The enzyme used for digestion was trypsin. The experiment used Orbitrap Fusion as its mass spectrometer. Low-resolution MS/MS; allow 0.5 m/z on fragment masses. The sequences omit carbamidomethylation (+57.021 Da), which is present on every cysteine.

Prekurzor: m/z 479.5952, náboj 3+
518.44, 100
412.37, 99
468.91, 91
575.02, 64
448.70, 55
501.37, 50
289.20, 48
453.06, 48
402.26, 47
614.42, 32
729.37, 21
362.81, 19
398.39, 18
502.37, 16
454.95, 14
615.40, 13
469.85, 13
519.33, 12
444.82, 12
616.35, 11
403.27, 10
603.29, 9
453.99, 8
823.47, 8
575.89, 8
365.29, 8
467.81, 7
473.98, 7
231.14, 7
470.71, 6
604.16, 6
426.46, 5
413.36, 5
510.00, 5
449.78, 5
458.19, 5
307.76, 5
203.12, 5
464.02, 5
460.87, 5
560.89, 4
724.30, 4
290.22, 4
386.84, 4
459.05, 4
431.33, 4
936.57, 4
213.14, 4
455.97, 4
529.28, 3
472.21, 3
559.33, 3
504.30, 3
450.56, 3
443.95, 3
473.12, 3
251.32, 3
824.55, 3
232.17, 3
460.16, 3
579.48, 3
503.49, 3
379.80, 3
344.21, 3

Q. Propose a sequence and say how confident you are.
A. RHNDSNVLVLGGR
Estimated confidence: 0.99
Alternative assignments: -

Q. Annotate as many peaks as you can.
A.
ion	m/z
y3	289.20
y6++	307.76
b6++	362.81
y4	402.26
y4 isotope	403.27
b7++	412.37
b8++	468.91
y5	501.37
y5 isotope	502.37
b9++	518.44
b10++	575.02
b11++	603.29
y6	614.42
y6 isotope	615.40
b6	724.30
b7	823.47
b7 isotope	824.55
b8	936.57